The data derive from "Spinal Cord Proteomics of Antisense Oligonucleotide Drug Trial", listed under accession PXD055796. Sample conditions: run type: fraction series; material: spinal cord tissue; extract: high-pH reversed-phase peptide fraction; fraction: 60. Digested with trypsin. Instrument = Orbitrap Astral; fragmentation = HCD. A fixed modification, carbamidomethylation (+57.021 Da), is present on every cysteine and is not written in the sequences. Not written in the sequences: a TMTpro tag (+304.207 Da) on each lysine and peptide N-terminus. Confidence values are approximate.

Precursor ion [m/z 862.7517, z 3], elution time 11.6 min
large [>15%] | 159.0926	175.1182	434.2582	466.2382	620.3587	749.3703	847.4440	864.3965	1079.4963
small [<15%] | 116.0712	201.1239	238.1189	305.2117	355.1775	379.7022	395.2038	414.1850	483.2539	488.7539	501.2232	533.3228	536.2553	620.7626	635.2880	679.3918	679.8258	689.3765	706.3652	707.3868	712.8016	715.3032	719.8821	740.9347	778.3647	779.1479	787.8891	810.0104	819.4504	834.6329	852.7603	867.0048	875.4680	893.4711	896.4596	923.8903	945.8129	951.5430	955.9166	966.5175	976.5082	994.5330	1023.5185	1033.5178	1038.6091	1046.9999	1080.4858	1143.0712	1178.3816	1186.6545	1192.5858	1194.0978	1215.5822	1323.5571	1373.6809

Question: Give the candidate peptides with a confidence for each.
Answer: EVSSWTVEGDINTDPWAGYR
Match confidence: 99%
Lower-ranked matches: none close

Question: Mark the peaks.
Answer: Imm-W (159.0926), y1 (175.1182), int TV (201.1239), whole tag (305.2117), int PWA (355.1775), y3 (395.2038), b1 (434.2582), y4 (466.2382), b2 (533.3228), b3 (620.3587), y5-NH3 (635.2880), a4 (679.3918), b4-H2O (689.3765), b4 (707.3868), y6 (749.3703), y7 (864.3965), b5-H2O (875.4680), b5 (893.4711), a6 (966.5175), b6-H2O (976.5082), b6 (994.5330), y9 (1079.4963), y10 (1192.5858)

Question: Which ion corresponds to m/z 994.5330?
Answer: That's b6 at m/z 994.5330, in other words the first 6 residues (EVSSWT), charge 1+.

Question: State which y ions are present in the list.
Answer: y1, y3, y4, y6, y7, y9 and y10.

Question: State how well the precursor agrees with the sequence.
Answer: That is an error of -1.0 ppm, since the calculated m/z is 862.7526.

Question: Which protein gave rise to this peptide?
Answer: Methionine aminopeptidase 1 (METAP1, P53582), residues 63 to 82.